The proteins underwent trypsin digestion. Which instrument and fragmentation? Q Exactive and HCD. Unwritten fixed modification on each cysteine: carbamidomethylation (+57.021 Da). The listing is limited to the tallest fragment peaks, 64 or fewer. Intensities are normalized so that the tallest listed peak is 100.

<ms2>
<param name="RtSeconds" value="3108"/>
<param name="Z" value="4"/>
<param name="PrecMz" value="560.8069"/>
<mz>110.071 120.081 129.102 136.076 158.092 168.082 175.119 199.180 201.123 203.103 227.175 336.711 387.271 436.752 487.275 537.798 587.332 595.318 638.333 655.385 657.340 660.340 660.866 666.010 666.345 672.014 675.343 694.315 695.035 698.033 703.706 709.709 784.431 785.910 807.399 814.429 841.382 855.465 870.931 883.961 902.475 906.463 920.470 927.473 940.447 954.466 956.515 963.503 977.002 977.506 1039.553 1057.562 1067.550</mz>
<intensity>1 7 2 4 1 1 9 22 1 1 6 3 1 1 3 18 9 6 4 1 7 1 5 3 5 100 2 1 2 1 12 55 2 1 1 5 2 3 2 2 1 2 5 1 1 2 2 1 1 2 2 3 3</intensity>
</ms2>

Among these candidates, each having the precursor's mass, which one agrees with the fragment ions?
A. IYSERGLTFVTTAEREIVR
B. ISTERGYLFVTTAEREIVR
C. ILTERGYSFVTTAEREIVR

Choose C, ILTERGYSFVTTAEREIVR. Compare the matched b and y ions: 12 for A, 14 for B and 17 for C.

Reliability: very high
Fragment annotation: {"imm(F)": 120.081, "imm(Y)": 136.076, "y1-NH3": 158.092, "y1": 175.119, "a2": 199.180, "int(VT)": 201.123, "int(TT)": 203.103, "b2": 227.175, "y5++": 336.711, "y3": 387.271, "y7++": 436.752, "y8++": 487.275, "y9++": 537.798, "y10++": 587.332, "y15+++": 595.318, "y16+++": 638.333, "y5-NH3": 655.385, "y11++": 660.866, "y17+++": 672.014, "y18+++": 709.709, "y6-NH3": 784.431, "y13++": 785.910, "y14++": 814.429, "y7-NH3": 855.465, "y15-NH3++": 883.961, "b8-H2O": 902.475, "b16++": 927.473, "y8-NH3": 956.515, "a9": 1039.553, "y9-NH3": 1057.562, "b9": 1067.550}